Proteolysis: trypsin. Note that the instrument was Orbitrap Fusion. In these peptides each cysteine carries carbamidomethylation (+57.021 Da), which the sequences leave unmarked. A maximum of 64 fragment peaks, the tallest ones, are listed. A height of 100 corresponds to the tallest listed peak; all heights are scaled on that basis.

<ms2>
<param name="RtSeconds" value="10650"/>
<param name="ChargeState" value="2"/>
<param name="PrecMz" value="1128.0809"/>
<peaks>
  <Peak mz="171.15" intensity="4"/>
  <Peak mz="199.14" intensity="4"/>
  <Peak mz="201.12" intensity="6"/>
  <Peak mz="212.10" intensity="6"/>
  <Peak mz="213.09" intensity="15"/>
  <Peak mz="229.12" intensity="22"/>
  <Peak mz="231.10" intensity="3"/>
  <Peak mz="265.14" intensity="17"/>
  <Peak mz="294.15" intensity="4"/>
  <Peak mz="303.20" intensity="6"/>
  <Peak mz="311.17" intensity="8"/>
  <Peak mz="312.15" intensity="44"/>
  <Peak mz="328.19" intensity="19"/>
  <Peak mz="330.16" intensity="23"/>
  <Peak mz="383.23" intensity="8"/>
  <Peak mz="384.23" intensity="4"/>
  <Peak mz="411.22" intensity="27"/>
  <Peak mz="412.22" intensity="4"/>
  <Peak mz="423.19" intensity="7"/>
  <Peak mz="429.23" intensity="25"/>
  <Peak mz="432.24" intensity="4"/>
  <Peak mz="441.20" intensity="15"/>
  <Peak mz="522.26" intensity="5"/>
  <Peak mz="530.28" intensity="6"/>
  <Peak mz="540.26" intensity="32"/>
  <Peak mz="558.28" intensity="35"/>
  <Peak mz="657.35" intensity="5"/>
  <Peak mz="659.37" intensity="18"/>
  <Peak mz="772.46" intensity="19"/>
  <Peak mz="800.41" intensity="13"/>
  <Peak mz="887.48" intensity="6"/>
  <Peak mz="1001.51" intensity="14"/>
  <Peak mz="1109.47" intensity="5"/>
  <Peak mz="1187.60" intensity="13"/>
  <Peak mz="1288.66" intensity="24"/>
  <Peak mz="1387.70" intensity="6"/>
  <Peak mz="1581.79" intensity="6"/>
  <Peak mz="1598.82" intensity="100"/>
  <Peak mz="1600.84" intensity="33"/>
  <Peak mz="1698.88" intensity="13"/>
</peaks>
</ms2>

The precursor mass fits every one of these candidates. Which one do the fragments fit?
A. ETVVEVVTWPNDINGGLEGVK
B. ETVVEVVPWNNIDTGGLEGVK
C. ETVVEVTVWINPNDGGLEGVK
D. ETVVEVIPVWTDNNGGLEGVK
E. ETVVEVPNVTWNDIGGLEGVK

E; ETVVEVPNVTWNDIGGLEGVK.

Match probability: 99%
Peak labels:
y3+	303.20
y7+	659.37
y8+	772.46
y9+	887.48
y11+	1187.60
y12+	1288.66
y13+	1387.70
y15+	1598.82
b2+	231.10
b3+	330.16
b4+	429.23
b5+	558.28
b6+	657.35
y15-NH3+	1581.79
b2-H2O+	213.09
b3-H2O+	312.15
b4-H2O+	411.22
b5-H2O+	540.26
a5+	530.28
int(VV-CO)	171.15
int(VV)	199.14
int(TV)	201.12
int(PN)	212.10
int(VE)	229.12
int(VPN)	311.17
int(VVE)	328.19